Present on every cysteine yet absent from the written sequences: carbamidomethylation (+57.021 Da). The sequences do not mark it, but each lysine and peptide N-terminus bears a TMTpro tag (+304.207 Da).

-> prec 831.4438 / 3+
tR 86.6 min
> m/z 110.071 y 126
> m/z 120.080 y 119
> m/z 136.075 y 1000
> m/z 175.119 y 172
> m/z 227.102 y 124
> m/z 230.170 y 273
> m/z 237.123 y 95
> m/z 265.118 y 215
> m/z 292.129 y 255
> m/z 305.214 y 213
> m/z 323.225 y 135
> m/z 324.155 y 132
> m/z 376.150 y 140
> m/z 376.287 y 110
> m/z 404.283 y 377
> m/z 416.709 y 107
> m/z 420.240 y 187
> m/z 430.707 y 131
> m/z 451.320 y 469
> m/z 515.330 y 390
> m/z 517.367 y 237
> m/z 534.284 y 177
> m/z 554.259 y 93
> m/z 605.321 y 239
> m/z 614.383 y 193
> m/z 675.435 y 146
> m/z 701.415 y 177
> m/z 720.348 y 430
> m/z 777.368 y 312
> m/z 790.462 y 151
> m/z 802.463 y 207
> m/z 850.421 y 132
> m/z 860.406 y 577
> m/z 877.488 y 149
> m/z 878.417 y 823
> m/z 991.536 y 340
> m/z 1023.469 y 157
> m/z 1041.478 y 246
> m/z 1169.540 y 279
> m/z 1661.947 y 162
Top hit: VLGTN[Deamidated]SNPPEFTQTSYK (confident)
Modifications: deamidation on N5 | Molecular formula: C99[13C]14H176N22[15N]4O36 | Calculated monoisotopic mass: 2491.3092 Da | Error: +0.2 ppm | Share of listed intensity explained: 40% | Cleavages seen: 10 of 16 | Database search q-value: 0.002 | Protein match: FAT atypical cadherin 1 (Fat1, A0A1L1SQU7) | Species: Mus musculus | Order not fixed by the main ion series: G3-T4, P8-Q13
Fragment ions:
mz,ion
120.080,imm F
136.075,imm Y
305.214,cleaved tag
324.155,PPE internal
376.287,a1
404.283,b1
451.320,y1
517.367,b2
614.383,y2
675.435,b4
701.415,y3
790.462,b5
802.463,y4
877.488,b6
991.536,b7

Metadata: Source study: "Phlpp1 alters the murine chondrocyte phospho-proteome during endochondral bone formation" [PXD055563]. The sample is from Mus musculus. Recorded for this sample: material: chondrocytes; extract: total protein (unenriched); fraction: 06. The protease used was trypsin. Instrument | Orbitrap Fusion Lumos.